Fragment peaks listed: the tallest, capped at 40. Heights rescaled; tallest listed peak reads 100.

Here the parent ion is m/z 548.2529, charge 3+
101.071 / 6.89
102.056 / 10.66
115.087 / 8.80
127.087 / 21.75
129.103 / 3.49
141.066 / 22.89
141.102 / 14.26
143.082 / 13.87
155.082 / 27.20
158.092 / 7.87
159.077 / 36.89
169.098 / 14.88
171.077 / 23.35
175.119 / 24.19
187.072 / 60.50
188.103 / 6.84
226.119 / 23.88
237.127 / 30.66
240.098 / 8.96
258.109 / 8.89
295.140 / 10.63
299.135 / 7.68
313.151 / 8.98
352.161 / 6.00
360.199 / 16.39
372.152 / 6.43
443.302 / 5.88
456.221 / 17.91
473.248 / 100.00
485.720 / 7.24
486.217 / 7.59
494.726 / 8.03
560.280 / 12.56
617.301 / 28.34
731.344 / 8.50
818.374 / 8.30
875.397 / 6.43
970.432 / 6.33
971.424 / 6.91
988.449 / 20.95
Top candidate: GEVGPAGSP(+15.99)GSNGSP(+15.99)GQR
Conf.: strong
Close rivals: n/a
Mods: oxidation on P9 and oxidation on P15
Bond coverage: 10 of 17
From protein: Collagen alpha-1(III) chain (Col3a1, P08121)
Location: 350-367
Order not fixed by the main ion series: G1-E2, V3-S8, G16-Q17
Peak annotations:
y1	175.12
y3	360.20
y4	473.25
y4(2+)	237.13
y5	560.28
y6	617.30
y7	731.34
y8	818.37
y9	875.40
y10	988.45
y10(2+)	494.73
b2	187.07
y1-NH3	158.09
y4-NH3	456.22
y10-H2O	970.43
y10-NH3	971.42
y10-H2O(2+)	485.72
y10-NH3(2+)	486.22
a2	159.08
internal GP-CO	127.09
internal PA-CO	141.10
internal P(+15.99)G-CO	143.08
internal GP	155.08
internal PA	169.10
internal P(+15.99)G	171.08
internal GPA	226.12
internal GSP(+15.99)-H2O	240.10
internal GSP(+15.99)	258.11
internal P(+15.99)GQ	299.14
internal PAGS	313.15
internal P(+15.99)GSN	372.15
imm. Q	101.07
imm. E	102.06

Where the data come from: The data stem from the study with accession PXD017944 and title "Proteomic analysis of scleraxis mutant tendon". The sample analysed here came from Mus musculus. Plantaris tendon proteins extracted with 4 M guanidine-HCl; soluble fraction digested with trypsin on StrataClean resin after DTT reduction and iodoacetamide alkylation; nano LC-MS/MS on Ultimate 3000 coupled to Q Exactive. Recorded for this sample: material: plantaris tendon; genotype: wild type; treatment: mechanical overload; time: 7 days overload; extract: 4 M guanidine-HCl soluble fraction. For digestion, trypsin was used. The mass spectrometer was Q Exactive.